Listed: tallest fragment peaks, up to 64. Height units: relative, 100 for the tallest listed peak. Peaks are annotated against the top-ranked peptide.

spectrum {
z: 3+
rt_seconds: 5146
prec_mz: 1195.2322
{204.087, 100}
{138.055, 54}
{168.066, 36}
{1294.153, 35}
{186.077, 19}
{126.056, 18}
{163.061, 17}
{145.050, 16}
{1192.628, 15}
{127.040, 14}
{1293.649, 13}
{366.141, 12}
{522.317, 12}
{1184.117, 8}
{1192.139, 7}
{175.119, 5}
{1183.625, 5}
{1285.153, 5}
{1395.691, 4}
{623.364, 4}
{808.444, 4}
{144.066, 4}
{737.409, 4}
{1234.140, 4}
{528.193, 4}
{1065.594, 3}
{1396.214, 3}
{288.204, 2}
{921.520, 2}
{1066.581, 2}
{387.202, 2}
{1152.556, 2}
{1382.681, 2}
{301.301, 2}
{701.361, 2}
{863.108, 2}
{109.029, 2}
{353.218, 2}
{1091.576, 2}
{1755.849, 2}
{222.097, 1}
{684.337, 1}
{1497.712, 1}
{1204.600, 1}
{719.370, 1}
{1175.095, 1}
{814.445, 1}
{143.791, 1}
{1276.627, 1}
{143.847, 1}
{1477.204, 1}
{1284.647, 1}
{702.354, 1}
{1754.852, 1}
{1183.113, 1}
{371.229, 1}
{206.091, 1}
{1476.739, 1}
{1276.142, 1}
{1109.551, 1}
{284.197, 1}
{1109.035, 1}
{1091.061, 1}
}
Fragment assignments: nothing assigned
Best match: none found
Observed mass: 3582.675 Da

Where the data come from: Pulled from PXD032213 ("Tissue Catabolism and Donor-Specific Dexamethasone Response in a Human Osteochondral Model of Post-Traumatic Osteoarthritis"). The sample material stems from Homo sapiens. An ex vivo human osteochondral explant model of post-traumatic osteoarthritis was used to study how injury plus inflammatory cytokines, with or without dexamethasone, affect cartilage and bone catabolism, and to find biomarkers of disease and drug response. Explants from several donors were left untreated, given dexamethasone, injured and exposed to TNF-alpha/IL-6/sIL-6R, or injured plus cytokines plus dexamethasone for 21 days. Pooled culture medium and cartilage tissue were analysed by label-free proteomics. Recorded for this sample: material: articular cartilage; clinical group: normal (Collins grade 0-1); treatment: no treatment; time: 21 days culture; medium: low-glucose phenol red-free DMEM. The peptides result from digestion with trypsin. The instrument in this experiment was Q Exactive HF-X; ions were fragmented by HCD.